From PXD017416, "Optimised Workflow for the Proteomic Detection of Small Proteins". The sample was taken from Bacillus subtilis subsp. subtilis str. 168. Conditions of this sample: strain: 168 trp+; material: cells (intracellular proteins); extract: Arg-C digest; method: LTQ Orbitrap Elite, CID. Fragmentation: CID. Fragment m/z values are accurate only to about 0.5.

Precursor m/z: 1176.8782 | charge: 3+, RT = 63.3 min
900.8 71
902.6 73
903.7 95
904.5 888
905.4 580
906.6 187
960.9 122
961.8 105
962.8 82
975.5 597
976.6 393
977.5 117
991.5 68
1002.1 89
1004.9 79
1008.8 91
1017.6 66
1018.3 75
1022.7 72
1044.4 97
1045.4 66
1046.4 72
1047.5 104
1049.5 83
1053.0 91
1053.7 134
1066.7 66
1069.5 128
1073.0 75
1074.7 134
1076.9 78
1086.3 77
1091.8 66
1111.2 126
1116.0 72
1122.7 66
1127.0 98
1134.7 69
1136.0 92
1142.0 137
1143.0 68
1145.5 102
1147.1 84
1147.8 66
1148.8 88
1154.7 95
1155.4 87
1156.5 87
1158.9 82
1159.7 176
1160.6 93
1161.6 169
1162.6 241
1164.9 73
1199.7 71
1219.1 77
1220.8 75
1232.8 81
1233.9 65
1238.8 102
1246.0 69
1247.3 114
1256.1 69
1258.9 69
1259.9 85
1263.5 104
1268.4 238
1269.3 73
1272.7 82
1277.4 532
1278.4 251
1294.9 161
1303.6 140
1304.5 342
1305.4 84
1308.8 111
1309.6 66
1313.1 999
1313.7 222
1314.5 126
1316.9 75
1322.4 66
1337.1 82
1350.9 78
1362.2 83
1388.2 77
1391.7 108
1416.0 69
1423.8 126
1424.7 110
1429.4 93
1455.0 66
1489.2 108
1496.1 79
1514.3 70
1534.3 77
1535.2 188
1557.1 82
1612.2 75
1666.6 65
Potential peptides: {"AIVKATDQSFSAETSEGVVLADFWAPWC[Carbamidomethyl]GPC[Carbamidomethyl]K picked at isotope +1": "55%", "AIVKATDQ[Deamidated]SFSAETSEGVVLADFWAPWC[Carbamidomethyl]GPC[Carbamidomethyl]K": "15%"}
The extra dalton could be deamidation or an isotope peak.
Observed mass: 3527.613 Da (M+1 peak)
Labelled peaks, assuming the first: 904.5 is y7, 905.4 is y7 13C, 975.5 is y8, 976.6 is y8 13C, 1148.8 is b11, 1155.4 is y20^2, 1161.6 is y9, 1277.4 is b24^2, 1308.8 is y10, 1309.6 is y10 13C, 1313.1 is b25^2, 1423.8 is y11, 1424.7 is y11 13C